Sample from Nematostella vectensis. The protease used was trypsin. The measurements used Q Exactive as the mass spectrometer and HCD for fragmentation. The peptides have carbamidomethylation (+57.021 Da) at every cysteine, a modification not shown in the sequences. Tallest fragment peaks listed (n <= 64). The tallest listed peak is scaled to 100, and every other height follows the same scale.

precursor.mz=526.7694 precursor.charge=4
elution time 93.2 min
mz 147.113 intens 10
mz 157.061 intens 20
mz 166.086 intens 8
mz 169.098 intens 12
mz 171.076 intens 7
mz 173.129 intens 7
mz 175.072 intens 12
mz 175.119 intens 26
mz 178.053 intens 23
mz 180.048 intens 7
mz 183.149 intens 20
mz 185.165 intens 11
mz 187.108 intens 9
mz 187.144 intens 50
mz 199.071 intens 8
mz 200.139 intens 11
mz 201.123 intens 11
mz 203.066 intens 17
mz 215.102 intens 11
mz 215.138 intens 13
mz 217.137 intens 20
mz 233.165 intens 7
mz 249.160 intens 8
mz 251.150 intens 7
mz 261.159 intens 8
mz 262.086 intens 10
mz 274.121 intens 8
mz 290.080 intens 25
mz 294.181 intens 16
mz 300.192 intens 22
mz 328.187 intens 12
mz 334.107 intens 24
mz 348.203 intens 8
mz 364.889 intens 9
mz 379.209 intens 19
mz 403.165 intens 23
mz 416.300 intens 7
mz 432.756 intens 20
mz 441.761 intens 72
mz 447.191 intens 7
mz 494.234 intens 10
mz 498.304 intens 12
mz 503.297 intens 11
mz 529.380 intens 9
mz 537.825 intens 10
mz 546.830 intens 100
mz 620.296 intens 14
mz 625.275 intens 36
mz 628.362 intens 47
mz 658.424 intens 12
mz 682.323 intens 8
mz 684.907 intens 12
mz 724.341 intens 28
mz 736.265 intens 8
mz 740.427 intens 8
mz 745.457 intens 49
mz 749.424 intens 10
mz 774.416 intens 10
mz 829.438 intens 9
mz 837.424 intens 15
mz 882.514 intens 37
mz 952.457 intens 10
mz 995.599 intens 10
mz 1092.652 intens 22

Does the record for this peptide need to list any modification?
None.

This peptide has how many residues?
Residue count: 17.

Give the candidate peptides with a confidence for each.
SDMLCELYPIHSEILKR - 99%

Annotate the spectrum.
175.072  a2
175.119  y1
200.139  y3-NH3(2+)
203.066  b2
249.160  y6(3+)
251.150  IH internal
262.086  CE-CO internal
274.121  LC internal
290.080  CE internal
334.107  b3
348.203  PIH internal
364.889  y9(3+)
403.165  LCE internal
416.300  y3
432.756  y7-H2O(2+)
441.761  y7(2+)
447.191  b4
498.304  y8(2+)
529.380  y4
537.825  y9-H2O(2+)
546.830  y9(2+)
628.362  y10(2+)
658.424  y5
684.907  y11(2+)
736.265  b6
745.457  y6
749.424  y12(2+)
829.438  y13(2+)
882.514  y7
995.599  y8
1092.652  y9